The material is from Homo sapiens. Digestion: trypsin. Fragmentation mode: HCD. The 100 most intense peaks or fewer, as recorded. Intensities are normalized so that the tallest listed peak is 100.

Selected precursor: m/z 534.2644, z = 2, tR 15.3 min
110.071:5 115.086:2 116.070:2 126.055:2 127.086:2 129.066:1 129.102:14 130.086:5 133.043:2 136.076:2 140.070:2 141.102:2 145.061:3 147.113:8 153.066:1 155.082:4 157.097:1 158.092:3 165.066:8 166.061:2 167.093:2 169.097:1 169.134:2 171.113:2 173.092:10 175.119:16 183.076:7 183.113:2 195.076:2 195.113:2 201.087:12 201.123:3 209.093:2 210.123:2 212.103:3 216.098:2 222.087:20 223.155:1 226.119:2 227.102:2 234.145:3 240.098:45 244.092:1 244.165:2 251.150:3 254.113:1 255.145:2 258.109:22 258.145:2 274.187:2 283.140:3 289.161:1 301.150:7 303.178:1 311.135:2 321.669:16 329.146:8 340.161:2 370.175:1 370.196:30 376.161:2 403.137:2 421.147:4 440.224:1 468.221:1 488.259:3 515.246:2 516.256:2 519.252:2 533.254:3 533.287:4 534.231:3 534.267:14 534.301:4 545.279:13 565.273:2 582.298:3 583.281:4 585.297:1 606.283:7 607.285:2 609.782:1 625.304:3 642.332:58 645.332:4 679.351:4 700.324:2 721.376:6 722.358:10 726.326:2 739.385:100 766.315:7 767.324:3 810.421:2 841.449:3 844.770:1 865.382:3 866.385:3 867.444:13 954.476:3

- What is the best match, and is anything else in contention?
  [+42.0106]-ASGAPPGGQQR
Assignment confidence: near certain, 99%
Alternative assignments: none found

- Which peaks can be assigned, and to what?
  127.086  int. PG-CO
129.066  int. GA
141.102  int. AP-CO
145.061  int. SG
155.082  int. PG
158.092  y1-NH3
169.097  int. AP
173.092  a2
175.119  y1
183.076  b2-H2O
195.113  int. PP
201.087  b2
212.103  int. PGG
216.098  int. SGA
226.119  int. GAP
240.098  b3-H2O
258.109  b3
301.150  a4
303.178  y2
311.135  b4-H2O
321.669  y6²⁺
329.146  b4
340.161  int. PGGQ
370.196  y7²⁺
468.221  int. PGGQQ
488.259  y4
534.267  precursor²⁺
545.279  y5
565.273  int. PPGGQQ
625.304  y6-NH3
642.332  y6
722.358  y7-NH3
739.385  y7
810.421  y8
867.444  y9
954.476  y10

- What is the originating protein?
  Synapsin-1 (SYN1, P17600), residues 577 to 587.

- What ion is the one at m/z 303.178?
  Ion: y2. m/z: 303.178. Corresponds to the last 2 residues (QR), charge 1+.